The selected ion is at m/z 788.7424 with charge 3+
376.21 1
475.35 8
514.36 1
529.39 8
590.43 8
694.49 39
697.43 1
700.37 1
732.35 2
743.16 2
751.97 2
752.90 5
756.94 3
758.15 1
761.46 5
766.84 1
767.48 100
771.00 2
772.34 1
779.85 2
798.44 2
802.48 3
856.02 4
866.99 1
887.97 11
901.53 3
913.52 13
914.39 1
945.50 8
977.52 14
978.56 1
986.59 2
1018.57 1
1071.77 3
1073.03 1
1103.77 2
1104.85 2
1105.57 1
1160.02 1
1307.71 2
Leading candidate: (+229.16)-VGM(+15.99)VETN(+0.98)SQDRPVDDVK(+229.16)
Posterior probability: 98%
PTMs: a TMT 6/10/11-plex tag on the N-terminus, oxidation on M3, deamidation on N7 and a TMT 6/10/11-plex tag on K17
Calculated mass: 2363.2044 Da
Error: +0.4 ppm
Bond coverage: 6 of 16
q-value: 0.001
Measured neutral mass: 2363.205 Da
Order taken from the database: V1-E5, T6-N7, S8-D10, P12-D14, V16-K17
Peak annotations:
y2	475.35
y3	590.43
y6	901.53
y10++	694.49
y12++	802.48
b5	761.46
b7	977.52
b10	1307.71
b11++	732.35
b14++	887.97
b15++	945.50
y11-H2O++	743.16
b7 M+1	978.56

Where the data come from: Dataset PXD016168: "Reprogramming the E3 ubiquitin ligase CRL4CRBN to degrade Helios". Taxonomy: Homo sapiens. The study develops small-molecule molecular glues that reprogram the CRL4-CRBN E3 ligase to degrade the Treg transcription factor Helios. Global proteomics in Jurkat cells treated with DMSO (triplicate) or 1 µM of compound ALV1 or ALV2 for 4 hours assesses degradation selectivity, with all conditions multiplexed in one TMT 11-plex pool analysed as 24 fractions. Protease: trypsin. Peptides were fragmented with CID and the spectra were recorded on Orbitrap Fusion Lumos. Fragments were measured at unit resolution, so match them within 0.5 m/z.